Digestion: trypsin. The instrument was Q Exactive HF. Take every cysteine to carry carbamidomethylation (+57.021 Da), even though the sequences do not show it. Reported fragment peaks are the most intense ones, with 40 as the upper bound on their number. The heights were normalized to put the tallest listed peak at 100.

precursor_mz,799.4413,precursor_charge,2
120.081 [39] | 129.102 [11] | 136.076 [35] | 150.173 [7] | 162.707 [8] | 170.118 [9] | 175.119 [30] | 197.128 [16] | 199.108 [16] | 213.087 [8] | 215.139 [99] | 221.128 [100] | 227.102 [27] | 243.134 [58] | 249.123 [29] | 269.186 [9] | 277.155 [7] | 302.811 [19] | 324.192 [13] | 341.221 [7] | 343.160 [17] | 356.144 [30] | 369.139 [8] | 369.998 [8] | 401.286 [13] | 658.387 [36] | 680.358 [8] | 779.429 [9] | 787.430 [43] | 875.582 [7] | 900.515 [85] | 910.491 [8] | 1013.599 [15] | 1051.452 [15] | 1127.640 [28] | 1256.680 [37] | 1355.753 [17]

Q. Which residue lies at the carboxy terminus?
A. R = arginine.

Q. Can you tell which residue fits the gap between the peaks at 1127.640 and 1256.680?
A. The match is glutamate (E): gap 129.040, residue mass 129.043.

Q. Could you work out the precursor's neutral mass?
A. Taking the proton mass 1.00728 off the m/z and then multiplying by 2 gives 1596.868 Da.

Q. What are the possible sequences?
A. EIVENLLEQEILR
Estimated confidence: very strong, 99%

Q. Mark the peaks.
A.
* 175.119 = y_1
* 401.286 = y_3
* 658.387 = y_5
* 787.430 = y_6
* 900.515 = y_7
* 1013.599 = y_8
* 1127.640 = y_9
* 1256.680 = y_10
* 1355.753 = y_11
* 243.134 = b_2
* 324.192 = b_3-H2O
* 680.358 = b_6-H2O
* 215.139 = a_2
* 341.221 = int NLL
* 343.160 = int VEN

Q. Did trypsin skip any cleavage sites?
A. It has none.